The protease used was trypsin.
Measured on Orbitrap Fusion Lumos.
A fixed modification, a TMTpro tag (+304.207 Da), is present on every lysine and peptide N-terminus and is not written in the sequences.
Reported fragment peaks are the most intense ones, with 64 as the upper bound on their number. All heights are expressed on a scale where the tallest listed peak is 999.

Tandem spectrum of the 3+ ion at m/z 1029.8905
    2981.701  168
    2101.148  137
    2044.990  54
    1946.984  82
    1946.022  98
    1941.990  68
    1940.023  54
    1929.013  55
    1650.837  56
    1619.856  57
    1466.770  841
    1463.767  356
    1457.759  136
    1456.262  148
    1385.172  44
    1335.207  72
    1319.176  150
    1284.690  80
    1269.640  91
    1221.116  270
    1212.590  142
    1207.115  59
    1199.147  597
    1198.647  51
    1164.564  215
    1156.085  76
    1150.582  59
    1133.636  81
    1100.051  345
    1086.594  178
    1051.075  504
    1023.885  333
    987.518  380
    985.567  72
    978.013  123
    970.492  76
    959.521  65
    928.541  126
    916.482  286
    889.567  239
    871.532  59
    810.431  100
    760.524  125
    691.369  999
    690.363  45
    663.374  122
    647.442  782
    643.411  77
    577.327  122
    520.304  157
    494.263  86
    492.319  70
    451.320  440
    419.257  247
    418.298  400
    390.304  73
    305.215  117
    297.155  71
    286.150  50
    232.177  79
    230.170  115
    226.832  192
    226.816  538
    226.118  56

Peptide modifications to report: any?
Negative.

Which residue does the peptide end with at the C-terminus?
Lysine, K.

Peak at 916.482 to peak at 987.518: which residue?
Difference 71.036, in line with alanine (A) (residue mass 71.037).

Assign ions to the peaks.
y1 = 451.320, y3 = 647.442, y4 = 760.524, y5 = 889.567, y7 = 1133.636, y12 = 1619.856, y12^2 = 810.431, y17 = 2101.148, y17^2 = 1051.075, y18^2 = 1086.594, y20^2 = 1199.147, y22^2 = 1284.690, y23^2 = 1335.207, b1 = 419.257, b2 = 520.304, b3 = 577.327, b4 = 691.369, b6 = 916.482, b7 = 987.518, b17^2 = 978.013, b19^2 = 1100.051, b20^2 = 1164.564, b21^2 = 1221.116, b22^2 = 1269.640, b23^2 = 1319.176, b7-17 = 970.492, b21-17^2 = 1212.590, a4 = 663.374, a7 = 959.521, precursor-18^3 = 1023.885, PQ internal = 226.118, PQA internal = 297.155, tag ion = 305.215

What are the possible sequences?
NTGNPQAPGTLIGASRDEDELPVK, probability 99%

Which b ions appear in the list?
b1, b2, b3, b4, b6, b7, b17, b19, b20, b21, b22 and b23.